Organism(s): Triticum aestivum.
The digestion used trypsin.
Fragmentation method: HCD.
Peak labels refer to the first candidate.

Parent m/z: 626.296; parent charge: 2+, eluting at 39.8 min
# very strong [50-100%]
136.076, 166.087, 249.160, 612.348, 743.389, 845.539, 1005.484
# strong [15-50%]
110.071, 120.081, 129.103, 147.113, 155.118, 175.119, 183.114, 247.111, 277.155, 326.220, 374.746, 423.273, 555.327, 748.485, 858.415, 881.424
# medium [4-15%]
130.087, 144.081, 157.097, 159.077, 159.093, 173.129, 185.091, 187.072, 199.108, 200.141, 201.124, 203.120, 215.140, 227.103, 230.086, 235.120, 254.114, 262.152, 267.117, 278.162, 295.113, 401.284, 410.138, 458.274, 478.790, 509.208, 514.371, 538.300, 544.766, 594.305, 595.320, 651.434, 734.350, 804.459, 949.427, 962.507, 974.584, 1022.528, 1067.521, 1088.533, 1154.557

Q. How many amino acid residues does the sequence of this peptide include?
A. It contains 11 residues.

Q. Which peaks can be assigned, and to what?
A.
immonium F 120.081
y1 175.119
b2-CH4SO 183.114
b2 247.111
y2 262.152
int M(ox)FD 410.138
y4 458.274
b4 509.208
y5-NH3 538.300
y5 555.327
y6-NH3 595.320
y6 612.348
y7 743.389
y8 858.415
y9 1005.484

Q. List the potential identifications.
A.
- VM(ox)FDMGPPVSR [very strong]
Probable second peptide in the scan: YLEPPHIILR, charge 2, m/z 625.87; its peaks: b2 277.155, y4 514.371, y5 651.434, y6 748.485, y7 845.539, y8 974.584